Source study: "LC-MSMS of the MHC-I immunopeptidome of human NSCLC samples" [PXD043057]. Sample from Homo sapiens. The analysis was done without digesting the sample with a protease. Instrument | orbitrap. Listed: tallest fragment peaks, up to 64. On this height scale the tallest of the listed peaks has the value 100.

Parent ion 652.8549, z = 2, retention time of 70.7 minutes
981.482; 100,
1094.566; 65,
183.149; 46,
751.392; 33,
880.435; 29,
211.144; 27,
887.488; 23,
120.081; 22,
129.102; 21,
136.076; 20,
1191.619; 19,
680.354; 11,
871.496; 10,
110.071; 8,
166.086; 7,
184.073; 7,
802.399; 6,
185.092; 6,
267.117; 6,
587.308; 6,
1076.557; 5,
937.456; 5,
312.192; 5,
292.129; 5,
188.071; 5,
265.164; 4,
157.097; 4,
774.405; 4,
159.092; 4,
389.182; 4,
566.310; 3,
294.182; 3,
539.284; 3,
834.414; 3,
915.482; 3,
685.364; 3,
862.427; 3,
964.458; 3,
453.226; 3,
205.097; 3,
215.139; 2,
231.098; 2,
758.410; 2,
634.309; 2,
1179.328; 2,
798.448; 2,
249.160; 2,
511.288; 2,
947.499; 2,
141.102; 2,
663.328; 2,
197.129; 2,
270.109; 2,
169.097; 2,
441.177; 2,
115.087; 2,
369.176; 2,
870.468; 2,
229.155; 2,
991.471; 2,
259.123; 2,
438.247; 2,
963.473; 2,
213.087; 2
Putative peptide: LPLTEANLRMF (near certain)
Formula: C59H97N15O16S
Calculated monoisotopic mass: 1303.6958 Da
Precursor error: -0.5 ppm
Explained intensity: 68%
From protein: Shiftless antiviral inhibitor of ribosomal frameshifting protein (SHFL, Q9NUL5)
Position in protein: 85-95
Taxon: Homo sapiens
Stretches of unproven order: R9-M10
Peak labels:
166.086  y1+
453.226  y3+
566.310  y4+
680.354  y5+
751.392  y6+
880.435  y7+
981.482  y8+
1094.566  y9+
1191.619  y10+
211.144  b2+
663.328  y5-NH3+
862.427  y7-H2O+
963.473  y8-H2O+
964.458  y8-NH3+
1076.557  y9-H2O+
587.308  y10-H2O++
183.149  a2+
197.129  internal-LT-H2O
213.087  internal-TE-H2O
215.139  internal-LT
231.098  internal-TE
294.182  internal-PLT-H2O
312.192  internal-PLT
120.081  Imm-F